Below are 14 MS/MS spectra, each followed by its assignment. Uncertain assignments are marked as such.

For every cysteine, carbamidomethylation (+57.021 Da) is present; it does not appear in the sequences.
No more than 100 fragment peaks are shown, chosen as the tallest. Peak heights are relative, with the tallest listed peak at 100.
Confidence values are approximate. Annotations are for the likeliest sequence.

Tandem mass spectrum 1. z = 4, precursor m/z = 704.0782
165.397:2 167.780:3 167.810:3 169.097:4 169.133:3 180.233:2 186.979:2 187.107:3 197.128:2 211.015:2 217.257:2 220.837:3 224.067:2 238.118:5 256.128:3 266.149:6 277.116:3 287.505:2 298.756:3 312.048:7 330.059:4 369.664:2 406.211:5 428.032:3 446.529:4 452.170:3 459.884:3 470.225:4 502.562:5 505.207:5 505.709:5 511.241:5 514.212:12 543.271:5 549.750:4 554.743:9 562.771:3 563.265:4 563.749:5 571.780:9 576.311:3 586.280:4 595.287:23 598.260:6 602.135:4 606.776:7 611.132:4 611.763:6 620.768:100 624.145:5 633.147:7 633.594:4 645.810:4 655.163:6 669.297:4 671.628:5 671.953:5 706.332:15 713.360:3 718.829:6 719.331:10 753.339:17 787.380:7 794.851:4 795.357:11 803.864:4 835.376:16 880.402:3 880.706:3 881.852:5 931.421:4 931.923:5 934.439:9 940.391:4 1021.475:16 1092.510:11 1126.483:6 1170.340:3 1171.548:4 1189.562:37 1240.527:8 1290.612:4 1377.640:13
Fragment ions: 169.097 [PA internal] | 169.133 [PV-CO internal] | 187.107 [SV internal] | 197.128 [PV internal] | 238.118 [PAS-H2O internal] | 256.128 [PAS internal] | 406.211 [y4] | 446.529 [b11³⁺] | 459.884 [y13³⁺] | 505.207 [b8-H2O²⁺] | 505.709 [b8-H2O²⁺ M+1] | 511.241 [y9²⁺] | 514.212 [b8²⁺] | 543.271 [y5] | 554.743 [b9-H2O²⁺] | 563.749 [b9²⁺] | 571.780 [b10-H3PO4²⁺] | 586.280 [y11-H2O²⁺] | 595.287 [y11²⁺] | 611.763 [b10-H2O²⁺] | 620.768 [b10²⁺] | 645.810 [y12²⁺] | 669.297 [b11²⁺] | 706.332 [y6] | 713.360 [b6-H3PO4] | 718.829 [b12²⁺] | 753.339 [b13-H2O²⁺] | 787.380 [y15²⁺] | 803.864 [b14-H2O²⁺] | 835.376 [y7] | 931.421 [b17-H2O²⁺] | 931.923 [b17-NH3²⁺] | 934.439 [y8] | 940.391 [b7] | 1021.475 [y9] | 1092.510 [y10] | 1126.483 [b9] | 1171.548 [y11-H2O] | 1189.562 [y11] | 1240.527 [b10] | 1290.612 [y12] | 1377.640 [y13]
Best candidate: TRRS(ph)ETESVNPVSTPASVEYHAGMK - 40% or T(ph)RRSETESVNPVSTPASVEYHAGMK - 25% or TRRSETES(ph)VNPVSTPASVEYHAGMK - 15% or TRRSET(ph)ESVNPVSTPASVEYHAGMK - 15%
Localization is not certain.
Observed mass: 2812.284 Da

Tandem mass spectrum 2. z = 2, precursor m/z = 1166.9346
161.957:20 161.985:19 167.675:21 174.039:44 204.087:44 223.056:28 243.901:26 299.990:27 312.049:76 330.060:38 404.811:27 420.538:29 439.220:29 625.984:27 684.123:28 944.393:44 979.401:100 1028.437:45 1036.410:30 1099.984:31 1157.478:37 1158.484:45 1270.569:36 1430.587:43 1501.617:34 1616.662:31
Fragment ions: none
Best candidate: unidentified
Observed mass: 2331.855 Da

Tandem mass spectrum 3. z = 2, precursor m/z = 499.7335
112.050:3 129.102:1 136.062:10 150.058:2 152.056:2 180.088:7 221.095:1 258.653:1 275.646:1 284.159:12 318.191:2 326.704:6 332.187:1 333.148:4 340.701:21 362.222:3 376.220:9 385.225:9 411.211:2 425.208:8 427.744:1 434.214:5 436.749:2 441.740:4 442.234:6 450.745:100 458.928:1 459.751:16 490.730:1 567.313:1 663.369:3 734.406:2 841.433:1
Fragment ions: none
Best candidate: not identified
Observed mass: 997.452 Da

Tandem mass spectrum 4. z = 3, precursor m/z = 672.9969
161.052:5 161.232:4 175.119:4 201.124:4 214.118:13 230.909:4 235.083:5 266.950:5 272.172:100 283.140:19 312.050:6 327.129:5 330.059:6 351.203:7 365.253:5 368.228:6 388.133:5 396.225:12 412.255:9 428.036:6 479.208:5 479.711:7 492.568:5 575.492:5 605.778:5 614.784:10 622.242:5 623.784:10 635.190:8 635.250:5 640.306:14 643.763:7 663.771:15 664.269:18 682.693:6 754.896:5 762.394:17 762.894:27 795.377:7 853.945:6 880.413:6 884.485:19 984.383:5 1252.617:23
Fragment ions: none
Best candidate: no peptide assigned
Observed mass: 2015.969 Da

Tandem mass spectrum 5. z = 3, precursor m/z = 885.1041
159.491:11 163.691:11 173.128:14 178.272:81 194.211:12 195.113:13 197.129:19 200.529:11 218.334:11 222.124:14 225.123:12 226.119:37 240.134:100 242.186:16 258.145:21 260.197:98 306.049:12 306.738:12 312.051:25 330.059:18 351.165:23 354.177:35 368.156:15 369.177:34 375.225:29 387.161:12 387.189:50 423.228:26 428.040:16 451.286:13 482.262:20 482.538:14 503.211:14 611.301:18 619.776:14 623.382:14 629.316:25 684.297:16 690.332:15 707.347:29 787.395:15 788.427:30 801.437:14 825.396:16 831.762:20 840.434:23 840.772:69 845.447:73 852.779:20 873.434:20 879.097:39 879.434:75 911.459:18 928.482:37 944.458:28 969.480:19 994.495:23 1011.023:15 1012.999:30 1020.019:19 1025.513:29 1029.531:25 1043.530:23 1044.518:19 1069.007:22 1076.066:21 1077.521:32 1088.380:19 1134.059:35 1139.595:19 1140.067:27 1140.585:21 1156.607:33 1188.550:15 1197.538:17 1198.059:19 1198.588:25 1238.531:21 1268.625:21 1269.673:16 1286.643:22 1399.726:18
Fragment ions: 240.134 [b2-H2O] | 242.186 [y2-H2O] | 258.145 [b2] | 260.197 [y2] | 369.177 [b3-H2O] | 375.225 [y3] | 387.189 [b3] | 423.228 [y8²⁺] | 482.262 [b4-H2O] | 611.301 [b5-H2O] | 619.776 [y11-NH3²⁺] | 629.316 [b5] | 684.297 [y12-NH3²⁺] | 788.427 [y7] | 845.447 [y8] | 879.097 [p-H2O³⁺] | 879.434 [p-NH3³⁺] | 928.482 [y9-H3PO4] | 944.458 [b8] | 969.480 [y17²⁺] | 1012.999 [y18²⁺] | 1025.513 [b9-H2O] | 1029.531 [y10-H3PO4] | 1043.530 [b9] | 1044.518 [b9 M+1] | 1069.007 [y19-NH3²⁺] | 1077.521 [y19²⁺] | 1134.059 [y20²⁺] | 1139.595 [b10-NH3] | 1140.585 [b10-NH3 M+1] | 1156.607 [b10] | 1188.550 [b21-H2O²⁺] | 1198.588 [y21²⁺] | 1238.531 [y11-NH3] | 1286.643 [y12-H3PO4] | 1399.726 [y13-H3PO4]
Best candidate: EKELESIDVLLEQTT(ph)GGNNKDLK - 85% or EKELESIDVLLEQT(ph)TGGNNKDLK - 15%
Localization is not certain.
Modified residues: phosphorylation on T15
Chemical formula: C109H186N29O45P
Backbone bonds with an ion: 12 of 22
Observed mass: 2652.290 Da

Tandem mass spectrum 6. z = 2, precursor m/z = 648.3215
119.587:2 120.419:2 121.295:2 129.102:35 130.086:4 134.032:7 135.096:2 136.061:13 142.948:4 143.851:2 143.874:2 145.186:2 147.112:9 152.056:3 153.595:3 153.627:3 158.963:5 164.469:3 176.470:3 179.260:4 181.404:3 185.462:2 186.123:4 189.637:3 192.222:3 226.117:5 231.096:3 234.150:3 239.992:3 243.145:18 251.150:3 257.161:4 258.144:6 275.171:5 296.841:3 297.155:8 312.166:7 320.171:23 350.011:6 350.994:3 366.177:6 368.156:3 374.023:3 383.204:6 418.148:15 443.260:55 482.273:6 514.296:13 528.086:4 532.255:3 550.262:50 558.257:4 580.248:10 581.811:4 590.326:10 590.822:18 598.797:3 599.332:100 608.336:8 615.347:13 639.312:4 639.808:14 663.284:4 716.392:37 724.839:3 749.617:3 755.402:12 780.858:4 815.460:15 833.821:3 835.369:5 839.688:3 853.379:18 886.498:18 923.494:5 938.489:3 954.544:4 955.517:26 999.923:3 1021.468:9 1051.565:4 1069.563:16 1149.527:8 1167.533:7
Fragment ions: 129.102 [y1-H2O] | 130.086 [y1-NH3] | 147.112 [y1] | 226.117 [b2-NH3] | 243.145 [b2] | 257.161 [y2-H2O] | 258.144 [y2-NH3] | 275.171 [y2] | 297.155 [PAQ internal] | 312.166 [b3-H3PO4] | 383.204 [b4-H3PO4] | 443.260 [y4] | 482.273 [b5-H3PO4] | 514.296 [y5] | 580.248 [b5] | 599.332 [p-H3PO4²⁺] | 615.347 [y6] | 639.312 [p-H2O²⁺] | 639.808 [p-NH3²⁺] | 663.284 [b6-H2O] | 716.392 [y7] | 755.402 [b8-H3PO4] | 815.460 [y8] | 835.369 [b8-H2O] | 853.379 [b8] | 886.498 [y9] | 923.494 [b10-H3PO4] | 955.517 [y10-H3PO4] | 1021.468 [b10] | 1069.563 [y11-H3PO4] | 1149.527 [b11] | 1167.533 [y11]
Best candidate: KNS(ph)AVTTAPAQK - 99%
Modified residues: phosphorylation on S3
Chemical formula: C51H91N16O21P
Backbone bonds with an ion: 10 of 11
Observed mass: 1294.628 Da

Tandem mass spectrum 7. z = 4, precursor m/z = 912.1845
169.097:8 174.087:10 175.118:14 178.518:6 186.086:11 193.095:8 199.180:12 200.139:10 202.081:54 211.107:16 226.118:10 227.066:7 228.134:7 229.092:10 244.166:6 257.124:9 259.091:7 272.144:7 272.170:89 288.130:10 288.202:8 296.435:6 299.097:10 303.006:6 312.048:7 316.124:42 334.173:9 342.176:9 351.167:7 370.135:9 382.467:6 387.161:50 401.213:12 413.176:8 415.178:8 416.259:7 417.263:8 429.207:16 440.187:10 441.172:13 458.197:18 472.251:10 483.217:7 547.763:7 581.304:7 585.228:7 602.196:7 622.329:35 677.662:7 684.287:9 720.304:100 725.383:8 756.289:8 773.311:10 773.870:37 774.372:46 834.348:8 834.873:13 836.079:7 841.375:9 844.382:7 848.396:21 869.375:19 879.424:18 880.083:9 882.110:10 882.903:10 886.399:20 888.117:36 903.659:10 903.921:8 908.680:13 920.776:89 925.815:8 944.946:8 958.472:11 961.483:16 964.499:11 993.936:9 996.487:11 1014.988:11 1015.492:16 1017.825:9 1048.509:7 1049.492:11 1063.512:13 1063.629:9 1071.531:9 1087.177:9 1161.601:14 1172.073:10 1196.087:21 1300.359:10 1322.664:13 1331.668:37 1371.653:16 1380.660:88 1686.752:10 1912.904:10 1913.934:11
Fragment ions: none
Best candidate: unidentified
Observed mass: 3644.709 Da

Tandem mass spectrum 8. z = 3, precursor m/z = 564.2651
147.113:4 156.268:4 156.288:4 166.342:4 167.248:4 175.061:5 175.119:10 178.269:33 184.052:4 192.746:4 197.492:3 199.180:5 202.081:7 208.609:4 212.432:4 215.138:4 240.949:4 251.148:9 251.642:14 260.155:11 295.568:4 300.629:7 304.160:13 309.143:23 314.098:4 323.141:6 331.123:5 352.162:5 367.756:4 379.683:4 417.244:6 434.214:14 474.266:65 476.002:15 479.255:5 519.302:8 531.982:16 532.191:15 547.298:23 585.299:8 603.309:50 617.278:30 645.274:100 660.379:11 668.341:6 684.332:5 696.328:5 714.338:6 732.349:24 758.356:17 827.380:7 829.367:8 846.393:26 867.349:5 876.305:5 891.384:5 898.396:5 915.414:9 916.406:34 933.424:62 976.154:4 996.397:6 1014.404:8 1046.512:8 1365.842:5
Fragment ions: 175.119 [y1] | 202.081 [SN internal] | 251.148 [b2] | 304.160 [y2] | 323.141 [b5²⁺] | 331.123 [SNE internal] | 379.683 [b6²⁺] | 417.244 [y3] | 434.214 [b4-H3PO4] | 474.266 [y4] | 532.191 [b4] | 547.298 [b5-H3PO4] | 585.299 [y5-H2O] | 603.309 [y5] | 617.278 [a5] | 645.274 [b5] | 660.379 [b6-H3PO4] | 714.338 [y6-H2O] | 732.349 [y6] | 758.356 [b6] | 827.380 [b7-H2O] | 829.367 [y7-NH3] | 846.393 [y7] | 915.414 [y8-H2O] | 916.406 [y8-NH3] | 933.424 [y8] | 1046.512 [y9]
Best candidate: HLS(ph)NILSNEEGIER - 99%
Modified residues: phosphorylation on S3
Chemical formula: C67H112N21O28P
Backbone bonds with an ion: 11 of 13
Observed mass: 1689.773 Da

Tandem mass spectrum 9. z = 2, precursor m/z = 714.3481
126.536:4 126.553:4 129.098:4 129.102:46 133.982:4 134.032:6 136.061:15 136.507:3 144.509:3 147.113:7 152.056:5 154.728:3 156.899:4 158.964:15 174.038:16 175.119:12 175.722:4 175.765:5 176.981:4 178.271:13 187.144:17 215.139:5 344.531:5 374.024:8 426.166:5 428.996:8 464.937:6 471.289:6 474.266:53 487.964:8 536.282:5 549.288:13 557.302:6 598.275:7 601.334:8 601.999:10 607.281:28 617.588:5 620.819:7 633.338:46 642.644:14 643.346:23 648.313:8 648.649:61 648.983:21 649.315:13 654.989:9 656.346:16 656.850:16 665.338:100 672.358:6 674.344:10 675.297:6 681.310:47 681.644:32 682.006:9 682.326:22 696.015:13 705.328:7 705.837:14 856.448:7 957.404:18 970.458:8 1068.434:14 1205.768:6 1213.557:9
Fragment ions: 175.119 [y1] | 187.144 [a2] | 215.139 [b2] | 471.289 [b4] | 474.266 [y4] | 557.302 [y5-H3PO4] | 598.275 [y10-H2O²⁺] | 607.281 [y10²⁺] | 705.837 [p-NH3²⁺] | 856.448 [b8-H3PO4] | 957.404 [y8] | 1068.434 [y9-NH3] | 1213.557 [y10]
Best candidate: TIKQNSTT(ph)PTTR - 90% or TIKQNST(ph)TPTTR - 5%
Localization is not certain.
Modified residues: phosphorylation on T8
Chemical formula: C55H99N18O24P
Backbone bonds with an ion: 4 of 11
Observed mass: 1426.682 Da

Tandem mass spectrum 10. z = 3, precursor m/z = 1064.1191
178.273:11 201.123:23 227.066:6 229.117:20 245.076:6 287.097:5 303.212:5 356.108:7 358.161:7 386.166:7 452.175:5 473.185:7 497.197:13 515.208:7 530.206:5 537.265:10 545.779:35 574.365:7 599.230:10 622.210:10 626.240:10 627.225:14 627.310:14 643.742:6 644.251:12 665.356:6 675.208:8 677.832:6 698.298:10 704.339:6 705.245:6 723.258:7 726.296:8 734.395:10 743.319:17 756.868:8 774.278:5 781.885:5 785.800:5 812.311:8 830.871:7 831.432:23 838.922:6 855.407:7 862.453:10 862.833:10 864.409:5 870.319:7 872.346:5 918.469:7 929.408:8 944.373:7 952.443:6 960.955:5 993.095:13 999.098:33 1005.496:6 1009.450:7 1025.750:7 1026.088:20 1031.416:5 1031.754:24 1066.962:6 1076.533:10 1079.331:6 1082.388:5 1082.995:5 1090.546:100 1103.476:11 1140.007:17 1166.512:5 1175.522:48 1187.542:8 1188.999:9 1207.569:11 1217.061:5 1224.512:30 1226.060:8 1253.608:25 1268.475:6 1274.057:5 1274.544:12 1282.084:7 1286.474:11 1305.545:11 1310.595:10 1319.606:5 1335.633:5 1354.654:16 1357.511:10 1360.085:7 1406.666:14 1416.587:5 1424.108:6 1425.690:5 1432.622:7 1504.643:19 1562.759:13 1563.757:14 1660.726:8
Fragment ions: 201.123 [a2] | 227.066 [ED-H2O internal] | 229.117 [b2] | 245.076 [ED internal] | 287.097 [DGN internal] | 358.161 [b3] | 386.166 [DGNV internal] | 473.185 [b4] | 530.206 [b5] | 537.265 [y4] | 626.240 [b6-H2O] | 627.225 [b6-NH3] | 644.251 [b6] | 665.356 [y5] | 726.296 [b7-NH3] | 743.319 [b7] | 781.885 [y15-H3PO4²⁺] | 830.871 [y15²⁺] | 831.432 [y7-H3PO4] | 918.469 [y8-H3PO4] | 1005.496 [y9-H3PO4] | 1009.450 [y18²⁺] | 1066.962 [y19²⁺] | 1076.533 [y10-H3PO4] | 1103.476 [y9] | 1140.007 [y21-H3PO4²⁺] | 1175.522 [y22-H3PO4²⁺] | 1188.999 [y21²⁺] | 1207.569 [y11-H3PO4] | 1224.512 [y22²⁺] | 1274.057 [y23²⁺] | 1274.544 [y23²⁺ M+1] | 1282.084 [y24-H3PO4²⁺] | 1305.545 [y11] | 1310.595 [y25-H3PO4²⁺] | 1335.633 [y12-H3PO4] | 1406.666 [y13-H3PO4] | 1416.587 [y12-NH3] | 1432.622 [y27-H3PO4²⁺] | 1504.643 [y13] | 1562.759 [y15-H3PO4] | 1563.757 [y15-H3PO4 M+1] | 1660.726 [y15]
Best candidate: VEEDGNVADEDDEIGVAQMASSPS(ph)KDQFK - 95%
Modified residues: phosphorylation on S24
Chemical formula: C128H201N34O57PS
Backbone bonds with an ion: 15 of 28
Observed mass: 3189.335 Da

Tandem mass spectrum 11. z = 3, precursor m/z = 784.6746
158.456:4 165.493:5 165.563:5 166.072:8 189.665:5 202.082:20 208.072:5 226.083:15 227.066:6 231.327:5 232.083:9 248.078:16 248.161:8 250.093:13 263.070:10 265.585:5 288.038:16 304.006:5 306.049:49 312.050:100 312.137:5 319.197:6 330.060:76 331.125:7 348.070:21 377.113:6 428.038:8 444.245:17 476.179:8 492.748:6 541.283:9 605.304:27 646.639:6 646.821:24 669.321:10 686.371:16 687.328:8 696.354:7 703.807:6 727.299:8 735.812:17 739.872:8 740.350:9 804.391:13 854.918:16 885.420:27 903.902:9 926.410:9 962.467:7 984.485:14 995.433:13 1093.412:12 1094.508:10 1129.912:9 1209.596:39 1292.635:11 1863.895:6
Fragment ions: 202.082 [b2] | 331.125 [b3] | 492.748 [y8²⁺] | 541.283 [y4] | 605.304 [y10²⁺] | 646.821 [y11-H3PO4²⁺] | 669.321 [PQVTNE internal] | 696.354 [y12-H3PO4²⁺] | 739.872 [y13-H3PO4²⁺] | 804.391 [y14-H3PO4²⁺] | 854.918 [y15-H3PO4²⁺] | 885.420 [y7] | 903.902 [y15²⁺] | 962.467 [y17-H3PO4²⁺] | 984.485 [y8] | 1209.596 [y10] | 1292.635 [y11-H3PO4]
Best candidate: SNENTTESVT(ph)PQVTNEQHTR - 98%
Modified residues: phosphorylation on T10
Chemical formula: C90H147N30O42P
Backbone bonds with an ion: 7 of 19
Observed mass: 2351.002 Da

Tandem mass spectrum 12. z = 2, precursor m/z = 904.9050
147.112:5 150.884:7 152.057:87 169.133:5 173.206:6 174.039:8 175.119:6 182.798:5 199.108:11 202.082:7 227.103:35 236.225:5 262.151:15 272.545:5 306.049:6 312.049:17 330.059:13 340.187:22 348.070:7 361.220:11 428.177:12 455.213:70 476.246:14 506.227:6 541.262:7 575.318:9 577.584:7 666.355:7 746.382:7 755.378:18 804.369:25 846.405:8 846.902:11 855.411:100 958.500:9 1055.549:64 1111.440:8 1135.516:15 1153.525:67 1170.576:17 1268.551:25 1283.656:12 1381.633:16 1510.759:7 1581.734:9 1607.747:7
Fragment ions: 175.119 [y1] | 199.108 [PT internal] | 202.082 [b2] | 227.103 [PE internal] | 262.151 [y2] | 340.187 [PEL internal] | 361.220 [y3] | 428.177 [b4] | 455.213 [PELD internal] | 476.246 [y4] | 541.262 [b5] | 575.318 [y5] | 755.378 [y14-H3PO4²⁺] | 804.369 [y14²⁺] | 958.500 [y9-H3PO4] | 1055.549 [y10-H3PO4] | 1135.516 [y10-H2O] | 1153.525 [y10] | 1170.576 [y11-H3PO4] | 1268.551 [y11] | 1283.656 [y12-H3PO4] | 1381.633 [y12]
Best candidate: SNPELDPTNS(ph)VVDVSR - 90% or SNPELDPT(ph)NSVVDVSR - 5%
Localization is not certain.
Modified residues: phosphorylation on S10
Chemical formula: C71H118N21O32P
Backbone bonds with an ion: 9 of 15
Observed mass: 1807.795 Da

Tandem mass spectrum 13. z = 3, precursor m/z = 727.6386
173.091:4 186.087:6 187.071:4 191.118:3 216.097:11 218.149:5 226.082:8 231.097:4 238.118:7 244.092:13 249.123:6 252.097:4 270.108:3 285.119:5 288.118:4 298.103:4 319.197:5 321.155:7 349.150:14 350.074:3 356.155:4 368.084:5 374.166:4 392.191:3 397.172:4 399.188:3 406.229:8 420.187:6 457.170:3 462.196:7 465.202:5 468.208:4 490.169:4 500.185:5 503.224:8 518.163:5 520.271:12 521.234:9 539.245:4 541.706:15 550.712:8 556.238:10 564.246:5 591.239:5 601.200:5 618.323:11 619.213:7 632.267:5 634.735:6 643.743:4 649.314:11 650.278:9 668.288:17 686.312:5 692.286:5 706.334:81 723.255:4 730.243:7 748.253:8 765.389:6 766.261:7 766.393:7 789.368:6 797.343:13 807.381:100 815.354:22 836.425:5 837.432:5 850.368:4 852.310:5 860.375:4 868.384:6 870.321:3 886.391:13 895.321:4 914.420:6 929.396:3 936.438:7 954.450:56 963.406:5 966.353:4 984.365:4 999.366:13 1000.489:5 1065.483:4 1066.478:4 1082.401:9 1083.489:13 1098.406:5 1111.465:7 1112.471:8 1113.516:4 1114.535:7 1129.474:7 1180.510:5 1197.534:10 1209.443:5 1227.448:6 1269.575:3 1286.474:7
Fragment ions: 173.091 [a2] | 186.087 [AN internal] | 187.071 [GE internal] | 216.097 [NE-CO internal] | 218.149 [y2] | 226.082 [NE-H2O internal] | 231.097 [TE internal] | 244.092 [NE internal] | 249.123 [FT internal] | 270.108 [b3-H3PO4] | 288.118 [TGE internal] | 319.197 [y3] | 350.074 [b3-H2O] | 368.084 [b3] | 374.166 [NSTA internal] | 399.188 [PATE internal] | 406.229 [y4] | 462.196 [EFAN internal] | 518.163 [b5-H2O] | 520.271 [y5] | 539.245 [b6-H3PO4] | 619.213 [b6-H2O] | 649.314 [y6] | 668.288 [b7-H3PO4] | 706.334 [y7] | 748.253 [b7-H2O] | 766.261 [b7] | 789.368 [y8-H2O] | 807.381 [y8] | 815.354 [b8-H3PO4] | 850.368 [y16-NH3²⁺] | 886.391 [b9-H3PO4] | 895.321 [b8-H2O] | 936.438 [y9-H2O] | 954.450 [y9] | 966.353 [b9-H2O] | 984.365 [b9] | 1065.483 [y10-H2O] | 1066.478 [y10-H2O M+1] | 1083.489 [y10] | 1098.406 [b10] | 1129.474 [b11-H3PO4] | 1180.510 [y11-NH3] | 1197.534 [y11] | 1209.443 [b11-H2O] | 1227.448 [b11]
Best candidate: EAS(ph)PATEFANEFTGENSTAK - 98%
Modified residues: phosphorylation on S3
Chemical formula: C89H134N23O39P
Backbone bonds with an ion: 12 of 19
Observed mass: 2179.894 Da

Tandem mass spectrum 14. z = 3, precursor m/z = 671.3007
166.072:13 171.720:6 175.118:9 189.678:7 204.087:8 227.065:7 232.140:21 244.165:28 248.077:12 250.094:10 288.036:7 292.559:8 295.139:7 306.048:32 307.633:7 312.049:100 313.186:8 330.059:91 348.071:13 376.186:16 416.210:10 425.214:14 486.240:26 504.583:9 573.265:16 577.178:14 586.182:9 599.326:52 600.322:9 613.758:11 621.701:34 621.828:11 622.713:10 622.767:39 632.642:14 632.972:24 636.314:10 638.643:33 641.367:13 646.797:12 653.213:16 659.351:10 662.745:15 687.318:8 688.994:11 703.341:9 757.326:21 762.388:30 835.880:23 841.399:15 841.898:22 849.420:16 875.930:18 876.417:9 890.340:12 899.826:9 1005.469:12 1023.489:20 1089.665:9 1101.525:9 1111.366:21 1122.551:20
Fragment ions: 244.165 [y2] | 313.186 [y3-H3PO4] | 416.210 [b7-H2O²⁺] | 425.214 [b7²⁺] | 486.240 [b4] | 599.326 [b5] | 600.322 [b5 M+1] | 636.314 [y5] | 638.643 [p-H3PO4³⁺] | 762.388 [b6] | 835.880 [b15-H3PO4²⁺] | 849.420 [b7] | 890.340 [y7] | 1005.469 [b9-H2O] | 1023.489 [b9] | 1122.551 [b10]
Best candidate: RNTNIYSSSVSS(ph)PKS(ph)PK - 85% or RNTNIYSSSVS(ph)SPKS(ph)PK - 15%
Localization is not certain.
Modified residues: phosphorylation on S12 and phosphorylation on S15
Chemical formula: C78H132N24O34P2
Backbone bonds with an ion: 8 of 16
Observed mass: 2010.880 Da

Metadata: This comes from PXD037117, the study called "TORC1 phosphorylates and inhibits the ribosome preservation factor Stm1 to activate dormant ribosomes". Organisms in this study: Saccharomyces cerevisiae and Homo sapiens. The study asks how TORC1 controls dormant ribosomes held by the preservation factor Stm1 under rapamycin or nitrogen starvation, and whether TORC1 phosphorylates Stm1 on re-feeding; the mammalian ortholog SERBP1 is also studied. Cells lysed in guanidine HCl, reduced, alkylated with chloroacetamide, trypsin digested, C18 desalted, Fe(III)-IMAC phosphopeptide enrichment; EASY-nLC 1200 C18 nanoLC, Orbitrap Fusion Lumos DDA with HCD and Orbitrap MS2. Analysis was carried out on Orbitrap Fusion Lumos.